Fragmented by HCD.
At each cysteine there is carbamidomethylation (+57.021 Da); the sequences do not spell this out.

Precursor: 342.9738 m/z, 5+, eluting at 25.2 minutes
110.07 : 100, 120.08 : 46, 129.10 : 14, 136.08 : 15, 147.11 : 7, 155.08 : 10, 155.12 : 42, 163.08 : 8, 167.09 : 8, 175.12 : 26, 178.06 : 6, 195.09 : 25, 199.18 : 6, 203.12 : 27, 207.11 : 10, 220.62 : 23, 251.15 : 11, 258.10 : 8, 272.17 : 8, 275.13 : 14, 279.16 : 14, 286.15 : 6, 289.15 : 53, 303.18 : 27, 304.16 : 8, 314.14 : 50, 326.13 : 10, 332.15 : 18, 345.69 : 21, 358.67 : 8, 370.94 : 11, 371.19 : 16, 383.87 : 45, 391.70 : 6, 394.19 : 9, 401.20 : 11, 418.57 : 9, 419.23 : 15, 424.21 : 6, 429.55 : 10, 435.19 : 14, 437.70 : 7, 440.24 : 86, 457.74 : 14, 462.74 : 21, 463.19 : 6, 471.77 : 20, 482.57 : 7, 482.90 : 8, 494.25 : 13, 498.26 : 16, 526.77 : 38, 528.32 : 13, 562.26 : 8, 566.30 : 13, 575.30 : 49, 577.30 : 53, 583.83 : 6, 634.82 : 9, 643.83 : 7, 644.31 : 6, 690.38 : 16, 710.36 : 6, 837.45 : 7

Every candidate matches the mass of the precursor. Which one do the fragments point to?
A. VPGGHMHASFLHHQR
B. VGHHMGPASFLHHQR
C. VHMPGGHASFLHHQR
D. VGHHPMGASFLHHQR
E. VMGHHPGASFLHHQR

Choice E, VMGHHPGASFLHHQR. b and y ions matched: 15 for A, 18 for B, 15 for C, 16 for D and 22 for E.

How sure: very high
Fragment matches: imm H = 110.07, imm F = 120.08, int PG = 155.08, int GH-CO = 167.09, y1 = 175.12, int GH = 195.09, a2 = 203.12, y3++ = 220.62, int LH = 251.15, int HH = 275.13, y2-NH3 = 286.15, y4++ = 289.15, y2 = 303.18, int MGH = 326.13, int GHH = 332.15, y5++ = 345.69, b7++ = 358.67, y10+++ = 383.87, b8++ = 394.19, y6++ = 419.23, y11+++ = 429.55, b9++ = 437.70, y3 = 440.24, y7++ = 462.74, int MGHH = 463.19, y13+++ = 494.25, y8++ = 498.26, y9++ = 526.77, b5 = 562.26, y10-H2O++ = 566.30, y10++ = 575.30, y4 = 577.30, y11-H2O++ = 634.82, y11++ = 643.83, y5 = 690.38, y6 = 837.45